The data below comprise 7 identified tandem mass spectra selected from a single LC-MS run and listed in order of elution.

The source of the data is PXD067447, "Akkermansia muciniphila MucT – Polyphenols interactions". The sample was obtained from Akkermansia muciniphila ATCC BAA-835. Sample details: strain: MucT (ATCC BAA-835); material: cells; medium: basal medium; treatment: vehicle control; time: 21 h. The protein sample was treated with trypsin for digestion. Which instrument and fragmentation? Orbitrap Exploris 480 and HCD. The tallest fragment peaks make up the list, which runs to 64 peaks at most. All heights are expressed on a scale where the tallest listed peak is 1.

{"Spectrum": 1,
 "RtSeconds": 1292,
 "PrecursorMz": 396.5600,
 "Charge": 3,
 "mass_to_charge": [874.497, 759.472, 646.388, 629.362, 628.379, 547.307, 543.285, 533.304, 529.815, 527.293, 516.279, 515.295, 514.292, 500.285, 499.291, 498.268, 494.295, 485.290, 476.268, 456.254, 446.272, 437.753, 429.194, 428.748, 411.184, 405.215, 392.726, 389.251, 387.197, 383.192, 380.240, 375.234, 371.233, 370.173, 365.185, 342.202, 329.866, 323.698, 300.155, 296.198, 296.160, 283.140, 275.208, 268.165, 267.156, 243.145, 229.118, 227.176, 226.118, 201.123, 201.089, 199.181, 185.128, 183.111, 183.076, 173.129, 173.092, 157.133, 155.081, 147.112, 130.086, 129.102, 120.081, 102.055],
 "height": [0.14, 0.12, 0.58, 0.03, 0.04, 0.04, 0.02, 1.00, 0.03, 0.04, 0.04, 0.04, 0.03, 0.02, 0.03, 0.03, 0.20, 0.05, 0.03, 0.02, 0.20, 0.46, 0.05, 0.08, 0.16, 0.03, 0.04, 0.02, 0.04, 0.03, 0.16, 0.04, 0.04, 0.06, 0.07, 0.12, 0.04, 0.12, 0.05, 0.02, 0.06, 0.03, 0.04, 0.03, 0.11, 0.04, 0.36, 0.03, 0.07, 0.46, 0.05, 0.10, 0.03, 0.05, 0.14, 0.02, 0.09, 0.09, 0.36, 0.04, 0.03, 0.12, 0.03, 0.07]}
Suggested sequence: EALDLLSGNKK 99%
Explained intensity: 84%
Marked peaks: 533.304 (y5), 646.388 (y6), 201.123 (internal LS), 437.753 (y8(2+)), 229.118 (internal LD), 446.272 (y4), 494.295 (y9(2+)), 411.184 (b4-H2O), 380.240 (y7(2+)), 874.497 (y8), 183.076 (b2-H2O), 323.698 (y6(2+)), 129.102 (y1-H2O), 342.202 (internal LDL), 759.472 (y7), 267.156 (y5(2+)), 199.181 (internal LL-CO), 157.133 (internal AL-CO), 173.092 (a2), 428.748 (y8-H2O(2+)), 102.055 (a1), 296.160 (b3-H2O), 300.155 (internal ALD), 429.194 (b4), 183.111 (internal LS-H2O), 485.290 (y9-H2O(2+)), 201.089 (b2), 515.295 (y5-H2O), 628.379 (y6-H2O), 516.279 (y5-NH3), 387.197 (internal SGNK), 329.866 (y9(3+)), 371.233 (y7-H2O(2+)), 147.112 (y1), 243.145 (internal NK), 275.208 (y2), 185.128 (internal AL), 227.176 (internal LL), 529.815 (y10(2+)), 629.362 (y6-NH3), 130.086 (y1-NH3), 173.129 (internal LS-CO), 389.251 (y3)

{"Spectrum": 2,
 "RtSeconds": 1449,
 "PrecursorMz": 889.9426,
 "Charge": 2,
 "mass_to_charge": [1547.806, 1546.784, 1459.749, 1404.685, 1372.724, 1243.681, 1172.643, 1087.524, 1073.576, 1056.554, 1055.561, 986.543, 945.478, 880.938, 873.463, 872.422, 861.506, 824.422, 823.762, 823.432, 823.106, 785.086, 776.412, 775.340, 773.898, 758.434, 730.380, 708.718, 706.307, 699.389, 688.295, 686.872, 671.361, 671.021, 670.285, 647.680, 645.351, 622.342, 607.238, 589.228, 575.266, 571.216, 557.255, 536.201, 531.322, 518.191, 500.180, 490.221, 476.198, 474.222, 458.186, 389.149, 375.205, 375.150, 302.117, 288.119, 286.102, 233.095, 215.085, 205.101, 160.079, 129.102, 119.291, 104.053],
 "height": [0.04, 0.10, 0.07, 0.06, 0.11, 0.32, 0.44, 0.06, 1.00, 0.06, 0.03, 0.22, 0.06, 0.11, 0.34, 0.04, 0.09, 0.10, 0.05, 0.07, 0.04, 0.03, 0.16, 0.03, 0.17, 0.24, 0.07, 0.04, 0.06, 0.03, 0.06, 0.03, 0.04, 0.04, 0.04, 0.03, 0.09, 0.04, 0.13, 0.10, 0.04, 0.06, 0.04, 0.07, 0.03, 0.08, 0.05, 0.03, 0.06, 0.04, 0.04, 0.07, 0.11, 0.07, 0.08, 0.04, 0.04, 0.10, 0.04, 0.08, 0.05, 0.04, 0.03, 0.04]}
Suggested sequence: MTSSEAVSIDLNRPMK 99%
Explained intensity: 77%
Marked peaks: 1073.576 (y9), 1172.643 (y10), 873.463 (y7), 1243.681 (y11), 758.434 (y6), 986.543 (y8), 773.898 (y14(2+)), 607.238 (b6), 375.205 (y3), 880.938 (precursor-H2O(2+)), 1372.724 (y12), 824.422 (y15(2+)), 233.095 (b2), 589.228 (b6-H2O), 1546.784 (y14), 645.351 (y5), 205.101 (a2), 518.191 (b5-H2O), 302.117 (b3-H2O), 730.380 (y13(2+)), 375.150 (internal SSEA), 1459.749 (y13), 389.149 (b4-H2O), 536.201 (b5), 706.307 (b7), 688.295 (b7-H2O), 1056.554 (y9-NH3), 1404.685 (b13), 104.053 (M immonium), 288.119 (internal SEA), 129.102 (y1-H2O), 622.342 (y11(2+)), 215.085 (b2-H2O), 686.872 (y12(2+)), 1055.561 (y9-H2O)

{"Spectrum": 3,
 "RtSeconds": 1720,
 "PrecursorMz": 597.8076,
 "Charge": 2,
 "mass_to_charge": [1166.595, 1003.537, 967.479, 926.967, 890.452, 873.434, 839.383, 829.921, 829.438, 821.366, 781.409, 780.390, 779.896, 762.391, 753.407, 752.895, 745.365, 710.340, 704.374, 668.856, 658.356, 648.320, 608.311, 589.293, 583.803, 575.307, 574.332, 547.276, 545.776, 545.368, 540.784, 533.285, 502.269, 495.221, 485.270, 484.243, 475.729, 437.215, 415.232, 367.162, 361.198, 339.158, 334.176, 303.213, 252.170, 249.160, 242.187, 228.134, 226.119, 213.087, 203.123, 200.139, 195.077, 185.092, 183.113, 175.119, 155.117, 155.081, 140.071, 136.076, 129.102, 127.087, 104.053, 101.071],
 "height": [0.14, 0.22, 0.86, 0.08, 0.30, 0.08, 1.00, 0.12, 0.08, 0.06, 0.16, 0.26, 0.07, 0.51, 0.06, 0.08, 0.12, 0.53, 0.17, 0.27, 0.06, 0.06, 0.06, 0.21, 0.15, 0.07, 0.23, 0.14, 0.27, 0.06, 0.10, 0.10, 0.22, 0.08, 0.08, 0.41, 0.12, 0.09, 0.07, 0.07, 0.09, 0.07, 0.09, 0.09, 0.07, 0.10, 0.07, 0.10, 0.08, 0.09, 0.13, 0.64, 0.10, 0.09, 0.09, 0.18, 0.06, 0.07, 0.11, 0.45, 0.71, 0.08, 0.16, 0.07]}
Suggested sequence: NLKEYWWR 99%
Explained intensity: 43%
Marked peaks: 839.383 (y5), 967.479 (y6), 200.139 (a2), 710.340 (y4), 136.076 (Y immonium), 484.243 (y6(2+)), 589.293 (precursor-NH3(2+)), 175.119 (y1), 547.276 (y3), 475.729 (y6-NH3(2+)), 228.134 (b2), 540.784 (y7(2+)), 361.198 (y2), 485.270 (b4), 242.187 (internal LK), 821.366 (y5-H2O)
Likely co-fragmented peptide: ETGPAGLYLQGMGVDRK (3+, m/z 597.97): 303.213 (y2), 574.332 (y5), 762.391 (y7), 890.452 (y8), 1003.537 (y9), 1166.595 (y10)

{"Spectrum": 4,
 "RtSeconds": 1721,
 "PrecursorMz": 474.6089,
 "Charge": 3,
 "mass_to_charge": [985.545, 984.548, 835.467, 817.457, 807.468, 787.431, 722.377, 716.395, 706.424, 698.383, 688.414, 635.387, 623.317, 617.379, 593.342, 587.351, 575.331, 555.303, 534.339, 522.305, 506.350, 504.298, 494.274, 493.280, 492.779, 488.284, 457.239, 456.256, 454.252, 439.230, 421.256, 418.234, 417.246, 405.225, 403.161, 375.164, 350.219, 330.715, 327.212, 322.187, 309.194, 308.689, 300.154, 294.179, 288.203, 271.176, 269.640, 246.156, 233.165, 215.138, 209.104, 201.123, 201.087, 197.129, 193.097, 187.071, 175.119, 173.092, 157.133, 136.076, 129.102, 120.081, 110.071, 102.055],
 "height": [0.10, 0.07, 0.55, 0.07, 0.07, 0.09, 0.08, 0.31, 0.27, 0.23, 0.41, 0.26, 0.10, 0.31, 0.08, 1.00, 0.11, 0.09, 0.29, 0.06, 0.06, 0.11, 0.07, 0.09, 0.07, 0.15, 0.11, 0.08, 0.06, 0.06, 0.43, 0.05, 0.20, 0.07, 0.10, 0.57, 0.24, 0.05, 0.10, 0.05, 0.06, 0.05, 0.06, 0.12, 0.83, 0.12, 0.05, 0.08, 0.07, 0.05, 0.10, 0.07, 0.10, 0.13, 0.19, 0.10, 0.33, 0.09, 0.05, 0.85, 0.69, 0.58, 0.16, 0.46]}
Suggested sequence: IVHALTAELGELR 99%
Explained intensity: 61%
Marked peaks: 587.351 (y5), 288.203 (y2), 835.467 (b8), 102.055 (E immonium), 421.256 (b4), 688.414 (b7-H2O), 175.119 (y1), 617.379 (b6-H2O), 716.395 (y6), 534.339 (b5), 706.424 (b7), 635.387 (b6), 350.219 (b3), 698.383 (y6-H2O), 417.246 (y3), 110.071 (H immonium), 197.129 (internal LT-H2O), 271.176 (y2-NH3), 294.179 (y5(2+)), 457.239 (y4-NH3), 209.104 (internal HA), 201.087 (internal AE), 187.071 (internal GE), 173.092 (internal TA), 787.431 (y7), 456.256 (y4-H2O), 807.468 (a8), 817.457 (b8-H2O), 300.154 (internal ELG), 309.194 (b6-H2O(2+)), 215.138 (internal LT), 418.234 (b8(2+)), 322.187 (internal HAL)

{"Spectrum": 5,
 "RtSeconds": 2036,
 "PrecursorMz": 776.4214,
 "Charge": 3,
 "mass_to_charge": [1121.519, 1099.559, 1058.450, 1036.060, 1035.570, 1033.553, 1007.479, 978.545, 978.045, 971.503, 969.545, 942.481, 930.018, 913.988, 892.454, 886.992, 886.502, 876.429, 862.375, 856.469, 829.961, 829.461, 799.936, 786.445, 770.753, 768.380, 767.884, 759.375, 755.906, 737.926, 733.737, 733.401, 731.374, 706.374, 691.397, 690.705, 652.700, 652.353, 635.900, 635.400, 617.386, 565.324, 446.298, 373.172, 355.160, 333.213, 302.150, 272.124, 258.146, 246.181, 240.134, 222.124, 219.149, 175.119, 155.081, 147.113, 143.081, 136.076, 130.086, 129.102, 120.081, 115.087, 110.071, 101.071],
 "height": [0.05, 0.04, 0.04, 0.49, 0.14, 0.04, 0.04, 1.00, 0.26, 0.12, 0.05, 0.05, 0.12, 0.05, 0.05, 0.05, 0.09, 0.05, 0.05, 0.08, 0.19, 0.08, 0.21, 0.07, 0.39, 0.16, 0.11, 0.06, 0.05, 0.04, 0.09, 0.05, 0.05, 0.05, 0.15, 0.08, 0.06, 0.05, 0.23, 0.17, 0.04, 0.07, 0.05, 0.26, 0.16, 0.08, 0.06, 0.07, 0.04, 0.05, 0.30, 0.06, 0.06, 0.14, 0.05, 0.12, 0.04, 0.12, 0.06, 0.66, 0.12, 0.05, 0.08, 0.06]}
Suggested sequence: EKDPSLSGEDVREGLVAVISVK 90%
Explained intensity: 39%
Marked peaks: 129.102 (y1-H2O), 770.753 (precursor-NH3(3+)), 240.134 (b2-H2O), 978.045 (y19(2+)), 373.172 (b3), 635.900 (y12(2+)+i), 635.400 (y12(2+)), 355.160 (b3-H2O), 147.113 (y1), 733.737 (y21(3+)+i), 333.213 (y3), 829.461 (y16(2+)), 690.705 (y20(3+)), 130.086 (y1-NH3), 733.401 (y21(3+)), 446.298 (y4), 246.181 (y2), 258.146 (b2)

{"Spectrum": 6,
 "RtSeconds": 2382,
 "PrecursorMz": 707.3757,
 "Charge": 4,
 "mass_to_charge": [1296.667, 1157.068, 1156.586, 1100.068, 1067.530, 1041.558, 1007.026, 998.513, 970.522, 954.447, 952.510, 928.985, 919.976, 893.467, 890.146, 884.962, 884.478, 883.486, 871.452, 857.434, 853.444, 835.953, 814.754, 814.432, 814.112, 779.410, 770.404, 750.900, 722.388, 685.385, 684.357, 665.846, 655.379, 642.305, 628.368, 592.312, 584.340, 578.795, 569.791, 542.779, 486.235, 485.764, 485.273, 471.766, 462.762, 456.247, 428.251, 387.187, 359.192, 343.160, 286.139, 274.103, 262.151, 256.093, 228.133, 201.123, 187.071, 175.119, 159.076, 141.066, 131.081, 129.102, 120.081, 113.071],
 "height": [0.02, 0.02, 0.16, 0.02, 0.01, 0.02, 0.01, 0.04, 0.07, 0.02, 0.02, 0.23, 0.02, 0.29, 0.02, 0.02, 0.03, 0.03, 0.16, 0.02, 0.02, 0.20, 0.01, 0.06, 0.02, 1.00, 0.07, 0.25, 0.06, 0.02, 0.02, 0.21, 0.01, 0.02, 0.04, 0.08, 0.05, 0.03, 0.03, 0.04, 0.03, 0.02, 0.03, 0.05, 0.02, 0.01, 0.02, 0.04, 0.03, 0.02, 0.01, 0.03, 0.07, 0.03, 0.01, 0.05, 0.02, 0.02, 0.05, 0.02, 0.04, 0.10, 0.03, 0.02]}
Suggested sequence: GTDIKLGEGVADLGGLFVLGTERHESR 99%
Explained intensity: 88%
Marked peaks: 779.410 (y14(2+)), 893.467 (y16(2+)), 750.900 (y13(2+)), 928.985 (y17(2+)), 665.846 (y11(2+)), 835.953 (y15(2+)), 871.452 (b9), 1156.586 (b12), 592.312 (y10(2+)), 970.522 (b10), 770.404 (y14-H2O(2+)), 262.151 (y2), 722.388 (y12(2+)), 814.432 (b8), 159.076 (b2), 542.779 (y9(2+)), 998.513 (y19-NH3(2+)), 131.081 (a2), 628.368 (b6), 387.187 (b4), 486.235 (y8(2+)), 578.795 (b12(2+)), 359.192 (a4), 274.103 (b3), 256.093 (b3-H2O), 120.081 (F immonium), 569.791 (b12-H2O(2+)), 343.160 (internal GEGV), 890.146 (y25(3+)), 1041.558 (b11), 141.066 (b2-H2O), 428.251 (internal KLGE), 187.071 (internal GE), 485.764 (b10(2+)), 685.385 (b7), 1100.068 (y21(2+)), 175.119 (y1), 684.357 (y5), 853.444 (b9-H2O), 952.510 (b10-H2O), 919.976 (y17-H2O(2+)), 954.447 (y8-NH3), 228.133 (internal GVA), 1007.026 (y19(2+)), 286.139 (internal EGV), 1067.530 (y9-NH3)

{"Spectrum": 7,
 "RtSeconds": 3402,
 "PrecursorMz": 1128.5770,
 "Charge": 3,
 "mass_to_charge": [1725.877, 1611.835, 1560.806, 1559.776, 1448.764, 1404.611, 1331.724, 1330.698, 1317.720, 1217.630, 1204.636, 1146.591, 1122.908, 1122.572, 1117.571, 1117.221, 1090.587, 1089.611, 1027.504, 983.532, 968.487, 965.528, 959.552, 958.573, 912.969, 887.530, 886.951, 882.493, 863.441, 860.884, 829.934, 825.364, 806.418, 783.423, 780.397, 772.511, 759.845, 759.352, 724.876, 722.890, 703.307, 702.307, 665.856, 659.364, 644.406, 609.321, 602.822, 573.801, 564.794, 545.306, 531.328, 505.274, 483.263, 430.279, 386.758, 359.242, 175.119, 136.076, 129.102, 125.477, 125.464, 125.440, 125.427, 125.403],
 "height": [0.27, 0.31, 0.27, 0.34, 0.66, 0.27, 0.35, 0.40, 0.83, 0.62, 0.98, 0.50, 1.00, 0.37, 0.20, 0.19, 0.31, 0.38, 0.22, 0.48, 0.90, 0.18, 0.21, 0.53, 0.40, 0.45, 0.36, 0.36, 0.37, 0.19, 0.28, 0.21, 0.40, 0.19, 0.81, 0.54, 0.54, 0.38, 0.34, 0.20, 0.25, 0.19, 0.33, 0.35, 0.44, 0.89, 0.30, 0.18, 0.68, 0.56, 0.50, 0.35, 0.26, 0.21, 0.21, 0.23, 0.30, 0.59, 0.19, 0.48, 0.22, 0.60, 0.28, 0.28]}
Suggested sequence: RPLSPTMVTYALNDVNYMLDMADKLTAALR 99%
Explained intensity: 77%
Marked peaks: 1122.908 (precursor-NH3(3+)), 1204.636 (y11), 968.487 (b17(2+)), 609.321 (b11(2+)), 1317.720 (y12), 780.397 (b14(2+)), 564.794 (b10-H2O(2+)), 1448.764 (y13), 1217.630 (b11), 136.076 (Y immonium), 545.306 (y10(2+)), 772.511 (y7), 958.573 (y9), 1146.591 (b10), 531.328 (y5), 983.532 (b9), 887.530 (y8), 644.406 (y6), 1330.698 (b12), 912.969 (y16(2+)), 806.418 (y14(2+)), 1089.611 (y10), 1122.572 (precursor-H2O(3+)), 863.441 (y15(2+)), 886.951 (b16(2+)), 882.493 (b8), 659.364 (y12(2+)), 724.876 (y13(2+)), 1559.776 (b14), 665.856 (b12(2+)), 1611.835 (y14), 602.822 (y11(2+)), 175.119 (y1), 829.934 (b15(2+)), 1725.877 (y15), 483.263 (b9-H2O(2+)), 359.242 (y3), 1027.504 (y18(2+)), 430.279 (y4), 386.758 (y7(2+)), 722.890 (b13(2+)), 783.423 (b7), 965.528 (b9-H2O), 573.801 (b10(2+))